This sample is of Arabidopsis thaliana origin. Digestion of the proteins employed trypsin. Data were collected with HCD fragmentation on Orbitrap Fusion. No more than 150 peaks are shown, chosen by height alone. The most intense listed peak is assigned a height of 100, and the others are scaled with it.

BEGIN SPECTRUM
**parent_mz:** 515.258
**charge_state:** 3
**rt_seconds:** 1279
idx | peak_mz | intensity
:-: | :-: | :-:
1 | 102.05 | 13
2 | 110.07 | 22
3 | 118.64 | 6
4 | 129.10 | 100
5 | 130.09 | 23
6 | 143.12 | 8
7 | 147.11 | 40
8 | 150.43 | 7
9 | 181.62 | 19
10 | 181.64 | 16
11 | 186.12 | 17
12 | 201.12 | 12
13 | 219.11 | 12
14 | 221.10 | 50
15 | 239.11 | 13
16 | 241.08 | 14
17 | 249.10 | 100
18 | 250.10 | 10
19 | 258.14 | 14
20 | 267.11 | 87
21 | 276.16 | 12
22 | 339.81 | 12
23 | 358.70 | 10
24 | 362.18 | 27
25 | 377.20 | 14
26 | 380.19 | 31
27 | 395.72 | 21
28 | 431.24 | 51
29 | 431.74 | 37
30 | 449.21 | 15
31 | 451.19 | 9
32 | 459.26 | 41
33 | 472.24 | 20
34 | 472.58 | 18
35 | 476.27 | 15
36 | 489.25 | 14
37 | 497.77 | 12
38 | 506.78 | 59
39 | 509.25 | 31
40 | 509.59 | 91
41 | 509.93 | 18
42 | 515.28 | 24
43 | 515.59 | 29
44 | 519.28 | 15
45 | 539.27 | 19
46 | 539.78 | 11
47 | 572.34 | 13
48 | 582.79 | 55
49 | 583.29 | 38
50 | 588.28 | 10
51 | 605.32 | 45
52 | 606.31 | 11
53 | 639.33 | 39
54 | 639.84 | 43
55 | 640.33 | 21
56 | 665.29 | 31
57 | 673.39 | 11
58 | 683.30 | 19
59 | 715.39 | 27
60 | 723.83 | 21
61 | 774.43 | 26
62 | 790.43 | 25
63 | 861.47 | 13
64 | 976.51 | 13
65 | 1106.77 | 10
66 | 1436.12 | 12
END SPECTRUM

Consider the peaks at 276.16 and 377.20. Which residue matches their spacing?
Subtraction gives 101.04, which matches the residue mass of threonine (T) (101.05).

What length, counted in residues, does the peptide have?
Residues: 14.

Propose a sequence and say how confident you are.
EHLSTDAGKEVTEK
Assignment confidence: 99%
Also possible: -

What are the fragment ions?
y1 147.11
y2 276.16
y3 377.20
y4 476.27
y5 605.32
y7 790.43
y7++ 395.72
y8 861.47
y8++ 431.24
y9 976.51
y10++ 539.27
y11++ 582.79
y12++ 639.33
y13+++ 472.24
b2 267.11
b3 380.19
b6 683.30
y1-H2O 129.10
y1-NH3 130.09
y2-H2O 258.14
y6-H2O 715.39
b2-H2O 249.10
b3-H2O 362.18
b4-H2O 449.21
b6-H2O 665.29
a1 102.05
a2 239.11
p-H2O+++ 509.25
p-NH3+++ 509.59
internal-GK 186.12
internal-LS 201.12
imm. H 110.07
y8++ 13C 431.74
y13+++ 13C 472.58
p-NH3+++ 13C 509.93
y11++ 13C 583.29
y12++ 13C 639.84
y12++ 13C2 640.33